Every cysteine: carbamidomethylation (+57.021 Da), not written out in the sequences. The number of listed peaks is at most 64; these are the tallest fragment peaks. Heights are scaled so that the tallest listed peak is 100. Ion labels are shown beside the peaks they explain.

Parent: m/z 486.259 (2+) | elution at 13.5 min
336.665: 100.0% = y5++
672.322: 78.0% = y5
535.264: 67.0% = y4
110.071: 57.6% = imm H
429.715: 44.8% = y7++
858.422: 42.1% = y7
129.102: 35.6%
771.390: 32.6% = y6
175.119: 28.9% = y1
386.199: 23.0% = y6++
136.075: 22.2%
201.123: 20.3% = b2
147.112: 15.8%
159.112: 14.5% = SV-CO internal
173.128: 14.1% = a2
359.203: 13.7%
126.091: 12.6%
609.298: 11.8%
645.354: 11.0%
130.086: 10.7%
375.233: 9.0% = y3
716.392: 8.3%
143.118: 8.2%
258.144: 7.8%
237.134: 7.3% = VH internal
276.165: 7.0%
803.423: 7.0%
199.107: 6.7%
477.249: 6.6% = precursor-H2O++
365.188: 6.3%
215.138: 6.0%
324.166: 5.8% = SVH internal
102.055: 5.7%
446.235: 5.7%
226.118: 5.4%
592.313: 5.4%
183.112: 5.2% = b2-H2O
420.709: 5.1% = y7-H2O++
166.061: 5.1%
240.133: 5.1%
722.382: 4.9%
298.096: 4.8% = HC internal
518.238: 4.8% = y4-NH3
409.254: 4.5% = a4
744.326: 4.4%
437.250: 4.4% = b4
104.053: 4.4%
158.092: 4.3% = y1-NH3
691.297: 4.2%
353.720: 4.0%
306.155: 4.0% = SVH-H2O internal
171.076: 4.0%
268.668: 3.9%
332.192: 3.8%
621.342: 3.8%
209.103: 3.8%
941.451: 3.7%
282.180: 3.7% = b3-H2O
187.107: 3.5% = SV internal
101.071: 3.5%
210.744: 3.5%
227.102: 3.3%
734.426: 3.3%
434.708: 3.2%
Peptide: ISVHCTVR
Estimated confidence: 0.99
Alternatives: none
Modified residues: only the fixed ones; Backbone bonds with an ion: 6 of 7; Protein: Large ribosomal subunit protein uL5 (LOC116292139, A0A6P8HRE4); Protein positions: 66-73

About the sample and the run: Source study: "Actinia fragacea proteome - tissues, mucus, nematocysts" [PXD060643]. Species of origin: Actinia fragacea. Experimental condition: material: nematocysts; extract: SDT buffer protein extract, trypsin digest. Digested with trypsin. Measurements were performed with Q Exactive HF as the instrument.